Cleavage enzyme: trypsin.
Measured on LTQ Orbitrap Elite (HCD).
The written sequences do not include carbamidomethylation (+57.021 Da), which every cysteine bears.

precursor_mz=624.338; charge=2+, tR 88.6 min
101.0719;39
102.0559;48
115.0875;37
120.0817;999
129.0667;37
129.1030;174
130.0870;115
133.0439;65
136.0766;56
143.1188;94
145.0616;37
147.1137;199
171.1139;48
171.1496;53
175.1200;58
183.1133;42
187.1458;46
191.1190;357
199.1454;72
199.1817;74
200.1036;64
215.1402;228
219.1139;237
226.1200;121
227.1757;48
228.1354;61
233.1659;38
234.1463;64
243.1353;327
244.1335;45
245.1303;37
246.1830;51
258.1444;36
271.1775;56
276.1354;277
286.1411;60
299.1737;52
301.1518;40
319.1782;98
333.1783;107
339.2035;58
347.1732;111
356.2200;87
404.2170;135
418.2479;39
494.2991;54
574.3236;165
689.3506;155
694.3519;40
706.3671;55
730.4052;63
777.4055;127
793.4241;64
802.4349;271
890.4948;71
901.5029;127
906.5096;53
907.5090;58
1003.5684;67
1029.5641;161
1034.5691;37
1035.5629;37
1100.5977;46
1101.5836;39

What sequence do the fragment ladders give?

The precursor appears at m/z 624.338 with charge 2+; its neutral mass is 1246.661 Da.

y series from the C-terminal end, starting value H2O + H+ (19.018):
y1 147.1137: +128.0959 = K
y(n) 333.1783: +186.0646 = a gap that fits W, or A + D, or E + G (order open)
y(n) 404.2170: +71.0387 = A
y(n) 574.3236: +170.1066 = a gap that fits A + V, or G + L/I (order open)
y(n) 689.3506: +115.0270 = D
y(n) 802.4349: +113.0843 = L/I
y(n) 901.5029: +99.0680 = V
y(n) 1029.5641: +128.0612 = a gap that fits Q, or A + G (order open)
y(n) 1100.5977: +71.0336 = A
Mass difference, last y ion to MH+: 147.07 = F

b series | from N-terminus | start H+ (1.007):
b2 219.1139: +218.1066 = a gap that fits A + F (order open)
b3 276.1354: +57.0215 = G
b4 347.1732: +71.0378 = A

Result: FAGAVLD(170.1066 Da)A(186.0646 Da)K, incomplete where a mass is shown. I and L are not distinguished.

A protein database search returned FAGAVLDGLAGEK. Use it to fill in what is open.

Gap 170.1066 -> GL (170.106)
Gap 186.0646 -> GE (186.064)
Whole peptide: calculated 1246.656 Da, measured 1246.661.

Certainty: 99%
Peak identities: int AG-CO 101.0719 | imm(E) 102.0559 | imm(F) 120.0817 | int AG 129.0667 | y_1-H2O+ 129.1030 | y_1-NH3+ 130.0870 | int AV-CO 143.1188 | y_1+ 147.1137 | int AV 171.1139 | a_2+ 191.1190 | int AGA 200.1036 | b_2+ 219.1139 | int GAV 228.1354 | y_2-H2O+ 258.1444 | b_3+ 276.1354 | int LDG 286.1411 | int AGAV 299.1737 | a_4+ 319.1782 | y_3+ 333.1783 | b_4+ 347.1732 | y_4+ 404.2170 | y_6+ 574.3236 | y_7+ 689.3506 | y_8+ 802.4349 | y_9+ 901.5029 | y_11+ 1029.5641 | y_12+ 1100.5977
Likely also present: IPQIVLNYER (2+), giving y_1+ 175.1200 | b_3+ 339.2035 | y_5+ 694.3519 | y_6+ 793.4241 | y_7+ 906.5096 | y_8+ 1034.5691